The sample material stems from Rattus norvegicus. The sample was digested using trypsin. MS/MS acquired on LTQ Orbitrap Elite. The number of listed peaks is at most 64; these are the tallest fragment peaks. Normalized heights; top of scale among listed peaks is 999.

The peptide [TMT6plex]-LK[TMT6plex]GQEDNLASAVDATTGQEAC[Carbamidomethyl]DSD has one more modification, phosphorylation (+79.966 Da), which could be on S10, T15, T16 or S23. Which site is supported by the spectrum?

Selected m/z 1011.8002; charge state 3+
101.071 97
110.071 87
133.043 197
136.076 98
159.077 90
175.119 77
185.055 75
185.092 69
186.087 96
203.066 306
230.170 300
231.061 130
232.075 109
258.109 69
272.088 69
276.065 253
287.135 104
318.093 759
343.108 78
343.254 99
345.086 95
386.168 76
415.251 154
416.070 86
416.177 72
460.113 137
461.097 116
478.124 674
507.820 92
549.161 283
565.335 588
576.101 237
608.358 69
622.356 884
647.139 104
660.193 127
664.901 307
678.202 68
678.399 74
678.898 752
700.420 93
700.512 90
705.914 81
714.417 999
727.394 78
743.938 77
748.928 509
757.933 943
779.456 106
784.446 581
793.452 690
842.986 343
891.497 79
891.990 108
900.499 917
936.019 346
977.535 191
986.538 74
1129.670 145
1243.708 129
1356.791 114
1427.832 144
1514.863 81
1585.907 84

S23 fits y3 at 416.070, y4 at 576.101 and y5 at 647.139; the alternative, T16, fails to. S23 fits y3 at 416.070, y4 at 576.101 and y5 at 647.139; the alternative, T15, fails to. Ion evidence (b10++ at 757.933, b11++ at 793.452 and b13++ at 900.499) fits S23, not S10. The modification is located at S23, i.e. [TMT6plex]-LK[TMT6plex]GQEDNLASAVDATTGQEAC[Carbamidomethyl]DS[Phospho]D.

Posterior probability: 99%
Peak identities:
101.071	imm Q
133.043	imm C(cam)
159.077	int AS
186.087	int GQ
203.066	y2-H3PO4
230.170	tag ion
232.075	int AC[Carbamidomethyl]
258.109	int QE
276.065	int C[Carbamidomethyl]D
287.135	int TGQ
318.093	y3-H3PO4
343.254	b1
386.168	int GQEA
416.070	y3
416.177	int TGQE
478.124	y4-H3PO4
507.820	b5++
549.161	y5-H3PO4
565.335	b6++
576.101	y4
622.356	b7++
647.139	y5
678.202	y6-H3PO4
678.898	b8++
700.512	b2
714.417	b9++
748.928	b10-H2O++
757.933	b10++
784.446	b11-H2O++
793.452	b11++
842.986	b12++
891.497	b13-H2O++
891.990	b13-NH3++
900.499	b13++
936.019	b14++
977.535	b15-H2O++
986.538	b15++
1129.670	b6
1243.708	b7
1356.791	b8
1427.832	b9
1514.863	b10
1585.907	b11